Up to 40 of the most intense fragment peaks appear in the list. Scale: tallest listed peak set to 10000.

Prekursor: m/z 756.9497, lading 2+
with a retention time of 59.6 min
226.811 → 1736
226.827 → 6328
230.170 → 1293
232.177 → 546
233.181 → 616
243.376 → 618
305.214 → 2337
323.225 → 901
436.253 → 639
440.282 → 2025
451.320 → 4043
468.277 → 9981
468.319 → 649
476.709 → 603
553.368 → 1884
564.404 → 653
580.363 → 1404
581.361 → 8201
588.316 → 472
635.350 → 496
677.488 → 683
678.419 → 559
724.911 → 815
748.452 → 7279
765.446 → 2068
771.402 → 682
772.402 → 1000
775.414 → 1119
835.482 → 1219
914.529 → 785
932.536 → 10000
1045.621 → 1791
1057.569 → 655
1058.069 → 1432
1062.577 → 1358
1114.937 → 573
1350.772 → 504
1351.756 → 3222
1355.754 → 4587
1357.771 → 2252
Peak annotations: 305.214 -> intact tag | 440.282 -> a(1) | 451.320 -> y(1) | 468.277 -> b(1) | 553.368 -> a(2) | 580.363 -> y(2) | 581.361 -> b(2) | 678.419 -> b(3) | 748.452 -> y(4) | 765.446 -> b(4) | 835.482 -> y(5) | 914.529 -> y(6)-H2O | 932.536 -> y(6) | 1045.621 -> y(7) | 1062.577 -> b(7)
Sequence: [TMTpro]-YLPSPAEK[TMTpro]
How sure: 0.99
Calculated monoisotopic mass: 1511.8845 Da; Intensity explained: 62%; Bonds covered: 6 of 7; Measured neutral mass: 1511.885 Da; Peptide ends: one end was not made by the enzyme

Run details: The proteins had been digested by trypsin. Spectra from Orbitrap Fusion Lumos.